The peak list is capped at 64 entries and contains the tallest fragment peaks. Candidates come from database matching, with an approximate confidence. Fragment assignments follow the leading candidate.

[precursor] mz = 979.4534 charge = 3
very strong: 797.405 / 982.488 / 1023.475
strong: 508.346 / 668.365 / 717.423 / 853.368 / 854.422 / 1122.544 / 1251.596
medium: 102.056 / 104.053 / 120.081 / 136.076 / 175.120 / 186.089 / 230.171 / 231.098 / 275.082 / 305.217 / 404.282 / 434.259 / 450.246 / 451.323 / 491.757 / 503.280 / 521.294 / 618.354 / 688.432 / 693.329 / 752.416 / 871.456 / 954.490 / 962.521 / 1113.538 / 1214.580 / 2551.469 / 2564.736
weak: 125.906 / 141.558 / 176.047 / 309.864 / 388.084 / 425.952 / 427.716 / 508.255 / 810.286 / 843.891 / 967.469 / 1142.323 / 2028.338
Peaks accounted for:
175.120	y1
450.246	y4
693.329	y6
853.368	y7
1023.475	y9
1122.544	y10
1251.596	y11
434.259	b1
521.294	b2
668.365	b3
797.405	b4
854.422	b5
982.488	b6
1113.538	b7
1214.580	b8
503.280	b2-H2O
954.490	a6
186.089	internal GQ
231.098	internal TE
275.082	internal C[Carbamidomethyl]N
102.056	imm(E)
104.053	imm(M)
120.081	imm(F)
305.217	cleaved tag
Peptide candidates: {"[TMTpro]-ESFEGQMTEDNIEVGIC[Carbamidomethyl]NEAGFR": "very strong"}
Mods: a TMTpro tag on the N-terminus and carbamidomethylation on C17; Chemical formula: C117[13C]7H191N31[15N]2O45S2; Monoisotopic mass: 2935.3289 Da; Precursor error: +3.2 ppm; Matched intensity: 70%; Bonds covered: 15 of 22; Protein's organism: Mus musculus

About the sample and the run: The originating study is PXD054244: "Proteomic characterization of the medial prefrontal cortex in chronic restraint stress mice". Species sampled: Mus musculus. Sample details: material: medial prefrontal cortex. Protein digestion was performed with trypsin. Run on Orbitrap Fusion Lumos.